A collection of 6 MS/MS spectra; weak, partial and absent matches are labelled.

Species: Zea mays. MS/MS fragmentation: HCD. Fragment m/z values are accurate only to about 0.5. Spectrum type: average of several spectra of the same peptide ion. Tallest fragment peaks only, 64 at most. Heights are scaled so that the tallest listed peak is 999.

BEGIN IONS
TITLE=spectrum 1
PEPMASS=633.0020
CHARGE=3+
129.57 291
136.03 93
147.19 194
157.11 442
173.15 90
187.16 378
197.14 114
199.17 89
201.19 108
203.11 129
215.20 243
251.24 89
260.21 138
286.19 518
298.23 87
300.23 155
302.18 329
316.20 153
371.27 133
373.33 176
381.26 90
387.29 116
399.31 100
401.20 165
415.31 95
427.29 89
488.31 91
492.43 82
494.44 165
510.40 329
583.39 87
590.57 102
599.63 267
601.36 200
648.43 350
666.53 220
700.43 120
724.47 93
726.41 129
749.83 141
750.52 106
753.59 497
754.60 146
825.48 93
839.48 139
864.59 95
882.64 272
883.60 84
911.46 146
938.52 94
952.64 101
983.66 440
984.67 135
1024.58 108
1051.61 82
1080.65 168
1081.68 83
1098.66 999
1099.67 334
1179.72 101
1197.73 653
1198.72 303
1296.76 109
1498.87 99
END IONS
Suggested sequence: VGEISDVVDTESGVHIIK
ID confidence: 0.99
Annotation: [(147.19, "y1"), (157.11, "b2"), (187.16, "y3++"), (260.21, "y2"), (286.19, "b3"), (371.27, "a4"), (373.33, "y3"), (381.26, "b4-H2O"), (399.31, "b4"), (492.43, "y9++ or y4-H2O"), (510.40, "y4"), (583.39, "b6-H2O"), (590.57, "y11-H2O++"), (599.63, "y11++"), (601.36, "b6"), (648.43, "y6-H2O or y12++"), (666.53, "y6"), (700.43, "b7"), (749.83, "y14++"), (753.59, "y7"), (754.60, "y7 13C"), (864.59, "y8-H2O"), (882.64, "y8"), (883.60, "y8 13C"), (983.66, "y9"), (984.67, "y9 13C"), (1080.65, "y10-H2O"), (1081.68, "y10-H2O 13C"), (1098.66, "y10"), (1099.67, "y10 13C"), (1179.72, "y11-H2O"), (1197.73, "y11"), (1198.72, "y11 13C"), (1296.76, "y12"), (1498.87, "y14")]

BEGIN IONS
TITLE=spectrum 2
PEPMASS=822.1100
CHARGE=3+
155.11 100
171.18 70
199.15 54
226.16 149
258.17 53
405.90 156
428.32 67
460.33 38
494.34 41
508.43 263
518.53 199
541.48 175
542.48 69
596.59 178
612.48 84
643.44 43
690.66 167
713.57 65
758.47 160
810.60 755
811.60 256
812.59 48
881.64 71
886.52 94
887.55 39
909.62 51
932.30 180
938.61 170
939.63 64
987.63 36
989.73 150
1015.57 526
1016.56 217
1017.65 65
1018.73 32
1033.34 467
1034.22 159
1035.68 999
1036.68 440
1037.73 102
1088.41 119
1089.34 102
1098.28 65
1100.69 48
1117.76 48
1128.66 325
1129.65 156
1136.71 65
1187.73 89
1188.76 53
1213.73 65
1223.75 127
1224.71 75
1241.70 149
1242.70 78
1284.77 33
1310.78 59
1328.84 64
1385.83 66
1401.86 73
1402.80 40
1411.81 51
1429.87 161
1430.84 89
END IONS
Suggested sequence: RGTLQSDQELLSTPGAPTAPIVGR
ID confidence: 0.99
Annotation: [(405.90, "y8++"), (428.32, "b4"), (508.43, "b9++"), (518.53, "y11++"), (541.48, "y5"), (542.48, "y5 13C"), (612.48, "y6"), (643.44, "b6"), (713.57, "y7"), (758.47, "b7"), (810.60, "y8"), (811.60, "y8 13C"), (881.64, "y9"), (886.52, "b8"), (887.55, "b8 13C"), (938.61, "y10"), (939.63, "y10 13C"), (987.63, "a9"), (1015.57, "b9"), (1016.56, "b9 13C"), (1035.68, "y11"), (1036.68, "y11 13C"), (1100.69, "a10"), (1128.66, "b10"), (1129.65, "b10 13C"), (1136.71, "y12"), (1213.73, "a11"), (1223.75, "y13 or b11-H2O"), (1241.70, "b11"), (1242.70, "b11 13C"), (1310.78, "b12-H2O"), (1328.84, "b12"), (1411.81, "b13-H2O"), (1429.87, "b13"), (1430.84, "b13 13C")]

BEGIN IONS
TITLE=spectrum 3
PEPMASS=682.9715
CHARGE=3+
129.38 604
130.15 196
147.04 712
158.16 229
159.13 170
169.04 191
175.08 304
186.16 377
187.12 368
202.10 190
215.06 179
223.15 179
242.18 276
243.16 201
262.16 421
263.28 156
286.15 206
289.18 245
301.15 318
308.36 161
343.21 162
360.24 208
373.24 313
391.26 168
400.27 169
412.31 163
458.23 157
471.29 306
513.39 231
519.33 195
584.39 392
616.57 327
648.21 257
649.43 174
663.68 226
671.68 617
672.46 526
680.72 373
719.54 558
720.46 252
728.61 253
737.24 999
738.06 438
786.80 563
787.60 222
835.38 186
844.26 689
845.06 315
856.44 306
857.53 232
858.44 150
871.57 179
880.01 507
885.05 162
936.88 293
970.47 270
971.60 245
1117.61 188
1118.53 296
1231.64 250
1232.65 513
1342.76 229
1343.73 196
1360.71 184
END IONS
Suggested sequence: SSNADVLQN[Deamidated]FNHAEQEDK
ID confidence: 0.60
Other candidates: SSNADVLQNFN[Deamidated]HAEQEDK (prob. 0.25); SSNADVLQ[Deamidated]NFNHAEQEDK (prob. 0.15)
Same sequence; the site is what is uncertain.
Annotation (best match): [(147.04, "y1 or a2"), (175.08, "b2"), (262.16, "y2"), (289.18, "b3"), (343.21, "b4-NH3"), (360.24, "b4"), (373.24, "y9+++ or y3-H2O"), (391.26, "y3"), (458.23, "b5-NH3"), (519.33, "y4"), (616.57, "y10++"), (648.21, "y5"), (680.72, "y11++"), (719.54, "y6"), (720.46, "y6 13C"), (728.61, "y12-H2O++"), (737.24, "y12++"), (786.80, "y13++"), (835.38, "y14-H2O++"), (844.26, "y14++"), (856.44, "y7"), (880.01, "y15++"), (936.88, "y16++"), (970.47, "y8"), (1117.61, "y9"), (1232.65, "y10"), (1360.71, "y11")]

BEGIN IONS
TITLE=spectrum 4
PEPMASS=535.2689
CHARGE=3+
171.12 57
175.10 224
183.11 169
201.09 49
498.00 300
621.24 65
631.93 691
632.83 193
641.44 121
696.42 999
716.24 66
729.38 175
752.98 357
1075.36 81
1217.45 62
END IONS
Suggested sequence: VLEGISDIRDESDR
ID confidence: 0.90
Annotation: [(175.10, "y1"), (621.24, "y5"), (631.93, "y11++"), (696.42, "y12++"), (752.98, "y13++"), (1075.36, "y9-NH3")]

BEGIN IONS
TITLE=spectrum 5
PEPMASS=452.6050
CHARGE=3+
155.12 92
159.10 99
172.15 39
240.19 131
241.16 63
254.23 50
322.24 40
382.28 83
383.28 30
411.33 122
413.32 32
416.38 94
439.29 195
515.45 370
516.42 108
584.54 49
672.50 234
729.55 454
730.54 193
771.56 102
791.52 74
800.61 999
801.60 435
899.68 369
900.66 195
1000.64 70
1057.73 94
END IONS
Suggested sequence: VAGAGTVAVDVLRK
ID confidence: 0.99
Annotation: [(416.38, "y3"), (439.29, "b6-H2O"), (515.45, "y4"), (516.42, "y4 13C"), (584.54, "y12-H2O++"), (729.55, "y6"), (730.54, "y6 13C"), (800.61, "y7"), (801.60, "y7 13C"), (899.68, "y8"), (900.66, "y8 13C"), (1000.64, "y9"), (1057.73, "y10")]

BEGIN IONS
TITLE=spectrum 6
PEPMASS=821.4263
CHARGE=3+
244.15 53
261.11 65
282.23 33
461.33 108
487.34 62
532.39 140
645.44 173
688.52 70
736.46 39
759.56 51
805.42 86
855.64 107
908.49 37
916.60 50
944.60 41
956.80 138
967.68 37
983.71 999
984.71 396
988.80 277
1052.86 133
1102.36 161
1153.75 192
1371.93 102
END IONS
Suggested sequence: VC[Carbamidomethyl]VQGSM[Oxidation]GQGAFAGIPLQLAGTRK
ID confidence: 0.90
Annotation: [(244.15, "b4++"), (461.33, "y4"), (487.34, "b4"), (532.39, "y5"), (645.44, "y6"), (805.42, "y16-H2O++"), (916.60, "y18++"), (983.71, "y9"), (984.71, "y9 13C"), (988.80, "y20++"), (1052.86, "y21++"), (1102.36, "y22++"), (1153.75, "y11"), (1371.93, "y13")]